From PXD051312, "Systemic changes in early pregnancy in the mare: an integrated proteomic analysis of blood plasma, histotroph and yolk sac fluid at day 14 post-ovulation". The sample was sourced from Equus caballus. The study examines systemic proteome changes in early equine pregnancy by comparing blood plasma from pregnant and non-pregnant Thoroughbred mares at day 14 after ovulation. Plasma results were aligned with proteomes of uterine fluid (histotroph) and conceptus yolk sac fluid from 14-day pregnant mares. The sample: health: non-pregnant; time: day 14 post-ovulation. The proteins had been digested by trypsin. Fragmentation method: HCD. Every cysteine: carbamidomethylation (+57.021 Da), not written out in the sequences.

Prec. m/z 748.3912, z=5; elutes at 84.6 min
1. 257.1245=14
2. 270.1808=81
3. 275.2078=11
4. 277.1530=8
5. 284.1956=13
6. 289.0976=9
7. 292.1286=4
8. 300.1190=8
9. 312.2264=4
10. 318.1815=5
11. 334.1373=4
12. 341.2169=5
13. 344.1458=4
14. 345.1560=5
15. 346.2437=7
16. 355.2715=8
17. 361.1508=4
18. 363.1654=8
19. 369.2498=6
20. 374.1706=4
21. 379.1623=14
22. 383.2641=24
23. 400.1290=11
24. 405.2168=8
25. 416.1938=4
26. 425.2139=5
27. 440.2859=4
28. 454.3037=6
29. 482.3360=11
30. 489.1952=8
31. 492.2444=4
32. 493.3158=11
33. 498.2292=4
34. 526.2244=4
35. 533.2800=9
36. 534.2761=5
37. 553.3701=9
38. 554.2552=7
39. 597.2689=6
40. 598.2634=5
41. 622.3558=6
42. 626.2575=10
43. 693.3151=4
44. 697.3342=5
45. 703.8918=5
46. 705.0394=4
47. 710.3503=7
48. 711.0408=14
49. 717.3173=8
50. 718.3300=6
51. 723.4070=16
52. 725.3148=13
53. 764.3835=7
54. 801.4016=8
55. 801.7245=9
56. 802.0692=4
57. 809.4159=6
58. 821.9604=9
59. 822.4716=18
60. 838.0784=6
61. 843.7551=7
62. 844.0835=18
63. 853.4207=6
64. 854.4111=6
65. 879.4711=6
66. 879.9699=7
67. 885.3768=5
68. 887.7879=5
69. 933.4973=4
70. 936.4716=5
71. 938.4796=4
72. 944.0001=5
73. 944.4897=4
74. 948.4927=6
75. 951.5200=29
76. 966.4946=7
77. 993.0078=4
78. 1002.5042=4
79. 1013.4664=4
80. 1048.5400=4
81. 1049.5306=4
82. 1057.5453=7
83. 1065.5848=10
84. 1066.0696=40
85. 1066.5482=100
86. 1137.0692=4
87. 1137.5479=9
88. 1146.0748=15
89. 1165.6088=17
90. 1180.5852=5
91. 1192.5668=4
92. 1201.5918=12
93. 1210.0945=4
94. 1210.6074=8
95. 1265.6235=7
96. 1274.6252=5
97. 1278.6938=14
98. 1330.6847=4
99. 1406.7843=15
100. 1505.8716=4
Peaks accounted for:
275.2078  y2 +KK
346.2437  y3 +A
493.3158  y4 +F
622.3558  y5 +E
723.4070  y6 +T
822.4716  y7 +V
951.5200  y8 +E
1066.5482  y9 +N(+0.98)
1165.6088  y10 +V
1278.6938  y11 +L
1406.7843  y12 +K
703.8918  y12 2+
1505.8716  y13 +V
821.9604  y14 2+ +H
879.4711  y15 2+ +D
944.0001  y16 2+ +E
1066.0696  y18 2+ +PF
711.0408  y18 3+
1146.0748  y19 2+ +C
764.3835  y19 3+
1210.0945  y20 2+ +Q
1330.6847  y22 2+ +LQ
270.1808  b3 +GLV
383.2641  b4 +L
482.3360  b5 +V
553.3701  b6 +A
933.4973  y8-H2O
1048.5400  y9-H2O
1049.5306  y9-NH3
1057.5453  y18-NH3 2+
1137.0692  y19-H2O 2+
1137.5479  y19-NH3 2+
1201.5918  y20-NH3 2+
1265.6235  y21-NH3 2+
355.2715  a4
257.1245  int QQ
277.1530  int YL
284.1956  int LVA
289.0976  int QC
292.1286  int QY
312.2264  int VLV
318.1815  int VAF
344.1458  int VN(+0.98)E
345.1560  int FSQ-H2O
361.1508  int SQY-H2O
363.1654  int FSQ
374.1706  int PFE
379.1623  int SQY
489.1952  int PFED
492.2444  int SQYL
626.2575  int PFEDH
879.9699  y15 2+ 13C
Candidate peptides:
* GLVLVAFSQYLQQCPFEDHVKLVN(+0.98)EVTEFAKK [very strong]
Mods: deamidation on N24
Elemental formula: C172H265N41O50S
Calculated mass: 3736.9175 Da
Error: +0.6 ppm
Explained intensity: 69%
Backbone bonds with an ion: 23 of 31
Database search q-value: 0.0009
From protein: Albumin (ALB, P35747)
Location: 45-76
Measured neutral mass: 3736.920 Da
Order not fixed by the main ion series: G1-V3, F7-Y10, L11-Q12, P15-F16